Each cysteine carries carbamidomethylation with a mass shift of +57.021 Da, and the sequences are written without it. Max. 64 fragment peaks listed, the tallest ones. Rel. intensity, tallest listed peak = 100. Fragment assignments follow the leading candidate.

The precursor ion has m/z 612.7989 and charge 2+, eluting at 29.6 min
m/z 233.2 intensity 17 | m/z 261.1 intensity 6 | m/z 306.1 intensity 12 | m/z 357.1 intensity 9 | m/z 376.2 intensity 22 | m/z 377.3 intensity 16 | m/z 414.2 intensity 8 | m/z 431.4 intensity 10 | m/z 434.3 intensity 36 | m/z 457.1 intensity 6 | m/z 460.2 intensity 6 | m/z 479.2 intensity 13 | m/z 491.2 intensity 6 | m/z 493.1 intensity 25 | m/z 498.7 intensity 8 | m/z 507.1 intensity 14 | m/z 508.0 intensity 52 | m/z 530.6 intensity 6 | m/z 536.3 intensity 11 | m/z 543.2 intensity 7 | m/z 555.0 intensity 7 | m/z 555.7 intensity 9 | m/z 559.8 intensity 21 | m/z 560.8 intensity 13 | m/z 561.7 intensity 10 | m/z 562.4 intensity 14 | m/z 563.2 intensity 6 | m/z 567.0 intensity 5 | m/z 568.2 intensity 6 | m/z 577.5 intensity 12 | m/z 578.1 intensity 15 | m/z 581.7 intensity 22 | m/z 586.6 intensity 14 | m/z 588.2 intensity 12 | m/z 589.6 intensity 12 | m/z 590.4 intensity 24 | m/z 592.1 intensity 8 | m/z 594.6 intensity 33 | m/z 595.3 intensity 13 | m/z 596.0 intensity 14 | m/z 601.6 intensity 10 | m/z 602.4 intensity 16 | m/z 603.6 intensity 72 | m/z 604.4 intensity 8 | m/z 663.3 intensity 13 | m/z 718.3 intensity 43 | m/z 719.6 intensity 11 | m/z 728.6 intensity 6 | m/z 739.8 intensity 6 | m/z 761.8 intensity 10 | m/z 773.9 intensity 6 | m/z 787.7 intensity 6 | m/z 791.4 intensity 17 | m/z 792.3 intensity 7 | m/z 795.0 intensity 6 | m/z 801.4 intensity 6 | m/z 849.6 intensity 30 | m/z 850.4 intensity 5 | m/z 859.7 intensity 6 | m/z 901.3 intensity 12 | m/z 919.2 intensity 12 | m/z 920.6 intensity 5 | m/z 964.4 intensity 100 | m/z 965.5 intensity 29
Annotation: 964.4 is y9 | 603.6 is p-H2O^2 | 718.3 is y7 | 434.3 is y4 | 849.6 is y8 | 965.5 is y9 13C | 376.2 is b3 | 233.2 is a2 | 791.4 is b7 | 562.4 is y5 | 507.1 is b4 | 479.2 is a4 | 663.3 is b6 | 306.1 is y2 | 588.2 is b5-H2O | 792.3 is b7 13C | 261.1 is b2 | 563.2 is y5 13C | 850.4 is y8 13C
Putative IDs:
1. FIDMVGQGAMR | very high, 99%
Modified residues: none
Elemental formula: C52H85N15O15S2
Theoretical neutral mass: 1223.5791 Da
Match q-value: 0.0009
From protein: RNA helicase (Tb05.45E22.770, Q57Z07)
Order taken from the database: F1-I2, V5-G6, G8-A9, M10-R11

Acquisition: Organism: Trypanosoma brucei. Sample conditions: material: cell lysate; treatment: affinity pull-down with TbUMSBP2 bait; extract: high-salt eluate, SDS-PAGE gel band, tryptic digest. Protein digestion was performed with trypsin. The mass spectrometer used was LTQ Orbitrap, with CID as the fragmentation method. Fragment tolerance: 0.5 m/z.